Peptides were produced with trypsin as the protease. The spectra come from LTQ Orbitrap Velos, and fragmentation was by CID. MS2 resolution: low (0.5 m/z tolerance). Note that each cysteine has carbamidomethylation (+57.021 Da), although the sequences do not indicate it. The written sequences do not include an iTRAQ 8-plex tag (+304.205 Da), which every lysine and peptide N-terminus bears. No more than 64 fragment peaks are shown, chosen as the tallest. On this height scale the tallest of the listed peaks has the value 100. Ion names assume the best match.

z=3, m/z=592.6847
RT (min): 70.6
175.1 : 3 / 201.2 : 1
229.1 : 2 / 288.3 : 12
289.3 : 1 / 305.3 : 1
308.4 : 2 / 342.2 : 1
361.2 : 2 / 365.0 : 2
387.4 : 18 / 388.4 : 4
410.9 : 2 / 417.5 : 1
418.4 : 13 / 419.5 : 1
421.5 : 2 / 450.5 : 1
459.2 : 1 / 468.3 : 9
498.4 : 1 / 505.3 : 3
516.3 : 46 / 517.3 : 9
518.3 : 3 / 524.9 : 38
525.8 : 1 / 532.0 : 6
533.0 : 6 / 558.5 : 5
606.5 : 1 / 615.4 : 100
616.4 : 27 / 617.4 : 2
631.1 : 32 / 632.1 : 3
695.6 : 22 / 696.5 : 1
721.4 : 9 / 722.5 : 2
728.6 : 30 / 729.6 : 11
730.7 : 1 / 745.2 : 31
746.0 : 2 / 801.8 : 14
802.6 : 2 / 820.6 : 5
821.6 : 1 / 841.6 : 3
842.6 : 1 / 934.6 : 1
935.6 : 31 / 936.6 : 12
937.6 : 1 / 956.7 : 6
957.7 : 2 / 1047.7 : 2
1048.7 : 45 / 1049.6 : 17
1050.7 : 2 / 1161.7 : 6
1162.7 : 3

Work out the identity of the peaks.
175.1  y1
288.3  y2
387.4  y3
516.3  y4
615.4  y5
728.6  y6
365.0  y6^2+
841.6  y7
956.7  y8
418.4  b1
505.3  b2
606.5  b3
721.4  b4
820.6  b5
410.9  b5^2+
935.6  b6
468.3  b6^2+
1048.7  b7
524.9  b7^2+
1161.7  b8
631.1  b9^2+
695.6  b10^2+
745.2  b11^2+
801.8  b12^2+
388.4  y3 isotope
419.5  b1 isotope
517.3  y4 isotope
616.4  y5 isotope
722.5  b4 isotope
729.6  y6 isotope
821.6  b5 isotope
842.6  y7 isotope
936.6  b6 isotope
957.7  y8 isotope
1049.6  b7 isotope
1162.7  b8 isotope

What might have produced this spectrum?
{"LSTDVDLIVEVLR": "confident"}

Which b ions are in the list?
b1, b2, b3, b4, b5, b6, b7, b8, b9, b10, b11 and b12.

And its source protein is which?
La ribonucleoprotein 4B (Larp4b, A0A8I6AUI4, Rattus norvegicus), residues 1177 to 1189.

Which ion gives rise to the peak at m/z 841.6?
Peak at m/z 841.6, assigned y7: the last 7 residues (LIVEVLR), charge 1+.